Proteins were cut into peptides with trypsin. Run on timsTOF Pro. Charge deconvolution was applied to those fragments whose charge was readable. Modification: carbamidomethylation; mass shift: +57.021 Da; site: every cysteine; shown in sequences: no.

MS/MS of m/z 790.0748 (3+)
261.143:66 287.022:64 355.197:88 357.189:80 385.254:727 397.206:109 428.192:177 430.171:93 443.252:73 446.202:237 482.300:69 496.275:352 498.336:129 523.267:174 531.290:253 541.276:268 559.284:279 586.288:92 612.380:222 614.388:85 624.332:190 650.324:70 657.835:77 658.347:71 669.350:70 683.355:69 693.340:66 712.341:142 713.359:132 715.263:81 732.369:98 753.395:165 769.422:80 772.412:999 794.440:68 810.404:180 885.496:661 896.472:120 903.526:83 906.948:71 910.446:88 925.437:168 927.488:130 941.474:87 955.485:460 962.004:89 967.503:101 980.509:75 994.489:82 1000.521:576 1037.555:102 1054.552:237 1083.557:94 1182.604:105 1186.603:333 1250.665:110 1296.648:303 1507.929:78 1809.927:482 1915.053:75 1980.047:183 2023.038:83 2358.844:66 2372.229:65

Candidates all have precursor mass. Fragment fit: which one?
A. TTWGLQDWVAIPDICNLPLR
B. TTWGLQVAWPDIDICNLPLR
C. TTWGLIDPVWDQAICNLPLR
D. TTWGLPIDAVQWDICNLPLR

The answer is D, TTWGLPIDAVQWDICNLPLR. Ion matches (b and y): 13 for A, 13 for B, 13 for C and 19 for D.

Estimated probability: 99%
Marked peaks:
357.19	WGL internal
385.25	y3
397.21	PIDA internal
428.19	b4-H2O
430.17	QWD internal
443.25	y7++
446.20	b4
496.28	PIDAV internal
498.34	y4
531.29	a5
541.28	b5-H2O
559.28	b5
612.38	y5
624.33	PIDAVQ internal
657.84	y10++
769.42	b7
772.41	y6
885.50	y7
896.47	y15-H2O++
927.49	a9
955.49	b9
962.00	y16++
1000.52	y8
1054.55	b10
1083.56	y18++
1182.60	b11
1186.60	y9
1296.65	y10-H2O
1809.93	y15
1980.05	y17